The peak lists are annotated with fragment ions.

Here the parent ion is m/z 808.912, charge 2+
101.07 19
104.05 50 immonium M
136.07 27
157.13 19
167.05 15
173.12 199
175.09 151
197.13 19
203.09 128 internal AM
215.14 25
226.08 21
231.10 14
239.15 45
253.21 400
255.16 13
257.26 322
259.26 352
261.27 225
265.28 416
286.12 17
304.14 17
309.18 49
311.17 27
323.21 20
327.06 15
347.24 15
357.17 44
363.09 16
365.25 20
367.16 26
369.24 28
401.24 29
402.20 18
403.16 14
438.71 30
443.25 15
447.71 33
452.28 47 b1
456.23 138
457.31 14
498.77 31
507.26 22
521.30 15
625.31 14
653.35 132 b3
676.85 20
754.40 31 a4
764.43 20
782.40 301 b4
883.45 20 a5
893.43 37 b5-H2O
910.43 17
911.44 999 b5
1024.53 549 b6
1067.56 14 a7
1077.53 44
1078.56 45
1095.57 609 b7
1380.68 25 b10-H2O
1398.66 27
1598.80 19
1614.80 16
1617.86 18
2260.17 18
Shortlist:
* [TMTpro]-FSNEEIAMATVT | 0.99
Matched intensity: 48%
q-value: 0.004
Source protein: Fructose-bisphosphate aldolase (Aldoa, A0A061IB69)
Position in protein: 298-309
Measured neutral mass: 1615.809 Da
Termini: one end was not made by the enzyme

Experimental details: Sample species: Cricetulus griseus. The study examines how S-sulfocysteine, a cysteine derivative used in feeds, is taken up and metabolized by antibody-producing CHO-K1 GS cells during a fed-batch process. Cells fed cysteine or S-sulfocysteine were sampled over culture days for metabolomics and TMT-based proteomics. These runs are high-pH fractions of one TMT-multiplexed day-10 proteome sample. Sample details: run type: fraction series; strain: CHO-K1 GS; material: cells; extract: tryptic peptides, high pH reversed-phase fraction; fraction: fraction 2. Protease: trypsin. Which instrument? timsTOF Pro.